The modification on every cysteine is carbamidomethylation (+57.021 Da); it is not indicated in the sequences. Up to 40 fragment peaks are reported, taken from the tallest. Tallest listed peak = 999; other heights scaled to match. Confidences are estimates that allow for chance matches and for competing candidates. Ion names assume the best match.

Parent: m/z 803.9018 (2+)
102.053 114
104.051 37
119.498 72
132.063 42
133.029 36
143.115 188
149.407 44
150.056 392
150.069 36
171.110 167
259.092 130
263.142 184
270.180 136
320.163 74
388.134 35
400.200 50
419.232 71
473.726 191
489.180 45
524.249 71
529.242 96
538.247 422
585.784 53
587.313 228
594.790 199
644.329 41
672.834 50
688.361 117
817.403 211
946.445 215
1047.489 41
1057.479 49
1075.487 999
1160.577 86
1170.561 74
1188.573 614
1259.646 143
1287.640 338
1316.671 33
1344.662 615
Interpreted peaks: 150.056 = y1, 263.142 = y2, 320.163 = y3, 419.232 = y4, 587.313 = b5, 688.361 = b6, 817.403 = b7, 946.445 = b8, 473.726 = b8++, 1075.487 = b9, 538.247 = b9++, 1188.573 = b10, 594.790 = b10++, 1287.640 = b11, 644.329 = b11++, 1344.662 = b12, 672.834 = b12++, 400.200 = b7-H2O++, 1057.479 = b9-H2O, 529.242 = b9-H2O++, 1170.561 = b10-H2O, 585.784 = b10-H2O++, 1047.489 = a9, 1160.577 = a10, 1259.646 = a11, 1316.671 = a12, 259.092 = internal EE, 270.180 = internal LVG, 388.134 = internal EEE, 489.180 = internal TEEE, 104.051 = imm. M
First choice: RSETITEEELVGLM (confident)
Modified residues: none; Elemental formula: C67H115N17O26S; Precursor mass error: -1.8 ppm; Share of listed intensity explained: 89%; Source protein: Carbonyl reductase [NADPH] 1 (CBR1, P16152); Termini: one end was not made by the enzyme

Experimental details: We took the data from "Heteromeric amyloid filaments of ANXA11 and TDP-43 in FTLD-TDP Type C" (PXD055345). Material from Homo sapiens was analysed. Recorded for this sample: material: prefrontal cortex, sarkosyl-insoluble filament extract; clinical group: FTLD-TDP type C; extract: sarkosyl-insoluble, chymotrypsin digest; fraction: 1. Proteins were cut into peptides with chymotrypsin. MS instrument: Q Exactive Plus | fragmentation: HCD.